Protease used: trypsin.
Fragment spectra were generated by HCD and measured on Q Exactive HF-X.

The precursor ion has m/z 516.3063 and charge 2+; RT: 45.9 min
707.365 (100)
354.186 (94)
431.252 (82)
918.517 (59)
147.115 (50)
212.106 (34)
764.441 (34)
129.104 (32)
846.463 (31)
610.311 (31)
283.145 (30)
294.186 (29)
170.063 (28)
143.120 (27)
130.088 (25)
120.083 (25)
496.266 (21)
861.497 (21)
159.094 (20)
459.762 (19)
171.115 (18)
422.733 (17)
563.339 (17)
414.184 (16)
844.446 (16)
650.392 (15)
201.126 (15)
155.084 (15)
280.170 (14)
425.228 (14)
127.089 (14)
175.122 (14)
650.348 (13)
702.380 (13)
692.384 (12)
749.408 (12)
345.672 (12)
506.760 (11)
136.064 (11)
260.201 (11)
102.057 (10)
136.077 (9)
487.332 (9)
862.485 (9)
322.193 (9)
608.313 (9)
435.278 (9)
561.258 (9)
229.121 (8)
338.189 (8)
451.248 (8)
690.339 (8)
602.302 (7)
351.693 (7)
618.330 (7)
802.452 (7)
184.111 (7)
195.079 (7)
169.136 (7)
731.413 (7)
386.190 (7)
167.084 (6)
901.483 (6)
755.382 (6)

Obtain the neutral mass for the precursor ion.
Multiplying (m/z − 1.00728) by 2 gives a neutral mass of 1030.598 Da.

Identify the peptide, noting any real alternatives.
IGPNYNLLK
Chance of being right: 99%
Next best: -

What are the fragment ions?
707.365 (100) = ?
354.186 (94) = ?
431.252 (82) = y7++
918.517 (59) = y8+
147.115 (50) = y1+
212.106 (34) = ?
764.441 (34) = y6+
129.104 (32) = y1-H2O+
846.463 (31) = ?
610.311 (31) = ?
283.145 (30) = ?
294.186 (29) = ?
170.063 (28) = ?
143.120 (27) = a2+
130.088 (25) = y1-NH3+
120.083 (25) = ?
496.266 (21) = ?
861.497 (21) = y7+
159.094 (20) = ?
459.762 (19) = y8++
171.115 (18) = b2+
422.733 (17) = ?
563.339 (17) = ?
414.184 (16) = ?
844.446 (16) = ?
650.392 (15) = y5+
201.126 (15) = ?
155.084 (15) = ?
280.170 (14) = ?
425.228 (14) = ?
127.089 (14) = ?
175.122 (14) = ?
650.348 (13) = ?
702.380 (13) = ?
692.384 (12) = ?
749.408 (12) = ?
345.672 (12) = ?
506.760 (11) = ?
136.064 (11) = ?
260.201 (11) = y2+
102.057 (10) = ?
136.077 (9) = immonium Y
487.332 (9) = y4+
862.485 (9) = ?
322.193 (9) = ?
608.313 (9) = ?
435.278 (9) = ?
561.258 (9) = ?
229.121 (8) = ?
338.189 (8) = ?
451.248 (8) = y8-NH3++
690.339 (8) = ?
602.302 (7) = int PNYNL
351.693 (7) = ?
618.330 (7) = ?
802.452 (7) = ?
184.111 (7) = ?
195.079 (7) = ?
169.136 (7) = ?
731.413 (7) = ?
386.190 (7) = ?
167.084 (6) = ?
901.483 (6) = y8-NH3+
755.382 (6) = b7-NH3+

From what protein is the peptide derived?
Catalase (CNY62_08545, A0A1D2LC32, Brochothrix thermosphacta), residues 348 to 356 (not unique: other genes encoding it, 1).

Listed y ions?
y1, y2, y4, y5, y6, y7 and y8.